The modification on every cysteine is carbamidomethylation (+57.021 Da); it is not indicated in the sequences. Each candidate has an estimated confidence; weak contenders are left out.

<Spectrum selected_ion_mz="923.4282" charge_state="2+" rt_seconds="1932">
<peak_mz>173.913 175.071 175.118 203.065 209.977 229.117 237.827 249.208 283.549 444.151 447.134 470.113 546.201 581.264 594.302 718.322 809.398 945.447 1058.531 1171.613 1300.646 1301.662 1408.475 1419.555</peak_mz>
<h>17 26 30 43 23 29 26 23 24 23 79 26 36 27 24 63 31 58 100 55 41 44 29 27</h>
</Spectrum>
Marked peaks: no assignments
Peptide: none found
Neutral mass: 1844.842 Da

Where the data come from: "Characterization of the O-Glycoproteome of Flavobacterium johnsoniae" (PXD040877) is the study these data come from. Derived from Flavobacterium johnsoniae UW101. Conditions of this sample: strain: UW101; material: soluble fraction; extract: SDS-PAGE gel bands, trypsin digest. Cleaved with trypsin. Spectrometer: Orbitrap Fusion Lumos.